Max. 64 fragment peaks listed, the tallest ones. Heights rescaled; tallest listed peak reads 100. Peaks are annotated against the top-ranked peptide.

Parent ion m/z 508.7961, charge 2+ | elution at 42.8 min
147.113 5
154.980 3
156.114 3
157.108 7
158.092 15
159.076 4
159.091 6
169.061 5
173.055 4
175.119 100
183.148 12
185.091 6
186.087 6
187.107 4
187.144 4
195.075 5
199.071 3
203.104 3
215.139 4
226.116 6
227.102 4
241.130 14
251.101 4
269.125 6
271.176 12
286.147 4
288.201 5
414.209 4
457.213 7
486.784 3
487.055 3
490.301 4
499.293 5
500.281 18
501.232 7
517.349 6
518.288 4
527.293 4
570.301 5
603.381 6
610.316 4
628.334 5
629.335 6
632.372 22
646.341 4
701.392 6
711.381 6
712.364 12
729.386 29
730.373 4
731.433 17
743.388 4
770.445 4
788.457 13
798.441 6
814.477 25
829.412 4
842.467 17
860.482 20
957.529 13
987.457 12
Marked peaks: 175.12 -> y1, 288.20 -> y2, 490.30 -> y4, 603.38 -> y5, 731.43 -> y6, 860.48 -> y7, 286.15 -> b2, 414.21 -> b3, 527.29 -> b4, 628.33 -> b5, 729.39 -> b6, 842.47 -> b7, 157.11 -> y1-H2O, 158.09 -> y1-NH3, 271.18 -> y2-NH3, 269.13 -> b2-NH3, 711.38 -> b6-H2O, 712.36 -> b6-NH3, 701.39 -> a6, 814.48 -> a7, 500.28 -> precursor-NH3++, 185.09 -> internal TT-H2O, 187.14 -> internal IT-CO, 203.10 -> internal TT, 215.14 -> internal IT
Suggested sequence: REQITTLR
Estimated probability: 0.99
Next best: none close
Modified residues: none
Elemental formula: C42H77N15O14
Explained intensity: 61%
Bond coverage: 7 of 7
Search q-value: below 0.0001
Source protein: Protein bicaudal D homolog 2 (BICD2, Q8TD16)
Organism: Homo sapiens
Precursor neutral mass: 1015.578 Da

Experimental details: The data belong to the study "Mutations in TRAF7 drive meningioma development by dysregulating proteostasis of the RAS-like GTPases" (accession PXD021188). Biological source: Homo sapiens. The study asks how loss of the E3 ubiquitin ligase TRAF7, mutated in meningioma, rewires the proteome of primary meningeal cells. These shotgun proteome runs likely compare TRAF7 knockdown (shTRAF7) with GFP control knockdown (shGFP), in triplicate. Experimental condition: material: primary meningeal cells; extract: tryptic digest, total proteome. Digestion: trypsin. For these measurements the instrument was Q Exactive HF.